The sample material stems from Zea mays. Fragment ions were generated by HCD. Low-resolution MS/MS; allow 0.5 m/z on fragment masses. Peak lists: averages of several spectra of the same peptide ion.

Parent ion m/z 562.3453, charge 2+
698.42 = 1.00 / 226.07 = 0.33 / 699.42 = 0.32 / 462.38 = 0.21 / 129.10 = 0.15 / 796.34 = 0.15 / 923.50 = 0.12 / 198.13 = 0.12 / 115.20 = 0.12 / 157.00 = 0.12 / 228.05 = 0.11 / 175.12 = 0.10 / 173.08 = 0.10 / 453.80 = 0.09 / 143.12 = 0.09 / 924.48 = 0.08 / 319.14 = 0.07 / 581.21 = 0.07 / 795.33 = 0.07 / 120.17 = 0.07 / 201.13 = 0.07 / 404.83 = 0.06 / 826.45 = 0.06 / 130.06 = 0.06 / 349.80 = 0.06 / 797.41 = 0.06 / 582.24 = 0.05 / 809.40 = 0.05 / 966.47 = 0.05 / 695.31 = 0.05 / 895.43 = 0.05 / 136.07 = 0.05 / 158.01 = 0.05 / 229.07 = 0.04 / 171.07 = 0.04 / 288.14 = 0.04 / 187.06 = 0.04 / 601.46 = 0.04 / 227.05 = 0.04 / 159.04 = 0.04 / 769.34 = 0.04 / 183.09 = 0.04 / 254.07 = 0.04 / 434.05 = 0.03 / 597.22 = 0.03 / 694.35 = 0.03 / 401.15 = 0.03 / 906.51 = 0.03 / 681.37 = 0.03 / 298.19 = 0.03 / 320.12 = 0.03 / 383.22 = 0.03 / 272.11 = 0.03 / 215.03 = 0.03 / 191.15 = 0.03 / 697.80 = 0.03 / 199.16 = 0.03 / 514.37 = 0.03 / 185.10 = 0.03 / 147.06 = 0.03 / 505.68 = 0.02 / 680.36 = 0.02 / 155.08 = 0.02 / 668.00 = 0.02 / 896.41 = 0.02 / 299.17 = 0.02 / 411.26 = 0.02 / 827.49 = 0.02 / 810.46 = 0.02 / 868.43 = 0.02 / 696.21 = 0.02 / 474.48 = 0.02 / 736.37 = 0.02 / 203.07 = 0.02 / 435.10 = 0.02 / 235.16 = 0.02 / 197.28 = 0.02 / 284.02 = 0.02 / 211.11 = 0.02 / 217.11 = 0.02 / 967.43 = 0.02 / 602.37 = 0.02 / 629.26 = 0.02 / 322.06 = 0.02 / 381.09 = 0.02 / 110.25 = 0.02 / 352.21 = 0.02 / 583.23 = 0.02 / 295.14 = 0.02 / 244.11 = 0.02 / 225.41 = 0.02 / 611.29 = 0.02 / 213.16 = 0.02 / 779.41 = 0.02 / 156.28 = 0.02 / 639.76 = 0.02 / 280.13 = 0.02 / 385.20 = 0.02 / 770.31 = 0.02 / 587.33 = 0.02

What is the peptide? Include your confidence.
LSPQPSLLLR, confident, 99%

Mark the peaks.
157.00 → y1-H2O
173.08 → a2
175.12 → y1
183.09 → b2-H2O
201.13 → b2
288.14 → y2
298.19 → b3
383.22 → y3-H2O
462.38 → y8 2+
514.37 → y4
601.46 → y5
602.37 → y5 M+1
681.37 → y6-NH3
698.42 → y6
699.42 → y6 M+1
826.45 → y7
827.49 → y7 M+1
906.51 → y8-NH3
923.50 → y8
924.48 → y8 M+1

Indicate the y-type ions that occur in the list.
y1, y2, y4, y5, y6, y7 and y8.

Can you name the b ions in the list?
b2 and b3.

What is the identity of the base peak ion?
At m/z 698.42: y6, corresponding to the last 6 residues (PSLLLR), charge 1+.